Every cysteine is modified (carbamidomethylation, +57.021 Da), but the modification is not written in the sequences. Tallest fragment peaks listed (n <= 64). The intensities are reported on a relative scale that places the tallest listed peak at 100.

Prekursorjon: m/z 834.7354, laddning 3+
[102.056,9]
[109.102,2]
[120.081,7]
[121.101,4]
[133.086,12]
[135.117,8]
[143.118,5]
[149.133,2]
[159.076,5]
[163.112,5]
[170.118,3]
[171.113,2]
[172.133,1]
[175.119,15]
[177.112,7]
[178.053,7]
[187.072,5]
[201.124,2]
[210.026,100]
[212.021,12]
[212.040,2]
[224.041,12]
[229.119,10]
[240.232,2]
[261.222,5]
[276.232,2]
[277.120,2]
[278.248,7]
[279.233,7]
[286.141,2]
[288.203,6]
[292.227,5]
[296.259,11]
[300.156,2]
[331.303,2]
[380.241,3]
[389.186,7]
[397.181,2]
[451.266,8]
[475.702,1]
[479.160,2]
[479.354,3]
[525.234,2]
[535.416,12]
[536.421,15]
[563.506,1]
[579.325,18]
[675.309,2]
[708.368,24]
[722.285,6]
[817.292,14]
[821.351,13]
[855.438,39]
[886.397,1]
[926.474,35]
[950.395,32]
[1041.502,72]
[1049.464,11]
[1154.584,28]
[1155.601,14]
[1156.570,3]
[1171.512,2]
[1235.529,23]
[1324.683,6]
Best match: AGLM(ox)GM(ox)EVEVEGILDAFEQYLR
Reliability: 99%
Lower-ranked matches: n/a
Mods: oxidation on M4 and oxidation on M6; Elemental formula: C109H172N26O37S2; Precursor error: +1.0 ppm; Matched intensity: 57%; Backbone bonds with an ion: 16 of 21; From protein: Sodium stibogluconate resistance protein (Tb07.27E10.660, Q57ZF5); Protein positions: 197-218; Residues the ladder does not order: A1-M4, G5-E7
Peaks accounted for: immonium E = 102.056 | immonium F = 120.081 | int(GL-CO) = 143.118 | int(EG-CO) = 159.076 | int(GL) = 171.113 | y1 = 175.119 | int(EG) = 187.072 | int(EV-CO) = 201.124 | int(EV) = 229.119 | int(FE) = 277.120 | int(VEG) = 286.141 | y2 = 288.203 | int(EGI) = 300.156 | b4 = 389.186 | y3 = 451.266 | y4 = 579.325 | y5 = 708.368 | b7 = 722.285 | b8 = 821.351 | y6 = 855.438 | b9-CH4SO = 886.397 | y7 = 926.474 | b9 = 950.395 | y8 = 1041.502 | b10 = 1049.464 | y9 = 1154.584 | b12 = 1235.529 | y11 = 1324.683

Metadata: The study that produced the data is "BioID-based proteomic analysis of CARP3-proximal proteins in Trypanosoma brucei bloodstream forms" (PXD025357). The sample originates from Trypanosoma brucei. Proteins were proteolysed with trypsin. Data acquired on Q Exactive. Where isotope peaks gave a fragment's charge, it was converted to its singly charged m/z.